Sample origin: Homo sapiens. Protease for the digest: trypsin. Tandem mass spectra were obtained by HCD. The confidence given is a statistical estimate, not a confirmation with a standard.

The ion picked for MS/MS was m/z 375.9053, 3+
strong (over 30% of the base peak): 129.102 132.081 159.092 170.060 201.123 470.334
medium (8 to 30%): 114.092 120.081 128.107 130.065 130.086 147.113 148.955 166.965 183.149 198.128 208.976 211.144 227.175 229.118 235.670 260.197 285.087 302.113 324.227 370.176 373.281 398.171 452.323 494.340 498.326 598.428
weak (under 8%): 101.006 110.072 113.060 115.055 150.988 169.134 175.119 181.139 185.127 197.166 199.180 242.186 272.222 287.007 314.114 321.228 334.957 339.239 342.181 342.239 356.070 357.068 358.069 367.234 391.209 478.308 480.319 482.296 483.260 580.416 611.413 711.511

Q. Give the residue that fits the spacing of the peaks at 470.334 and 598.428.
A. A residue mass of 128.095, that of lysine (K), matches the observed gap of 128.094.

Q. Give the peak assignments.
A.
mz,ion
147.113,y1
260.197,y2
373.281,y3
470.334,y4
235.670,y4^2+
598.428,y5
711.511,y6
302.113,b2
129.102,y1-18
130.086,y1-17
242.186,y2-18
452.323,y4-18
324.227,int. PLL
339.239,int. IKP
159.092,imm(W)

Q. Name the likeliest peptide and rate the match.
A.
#1 WDLIKPLLK (confidence 99%)

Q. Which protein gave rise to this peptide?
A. Kalirin (KALRN, O60229), residues 105 to 113.

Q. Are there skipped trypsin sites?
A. No, none.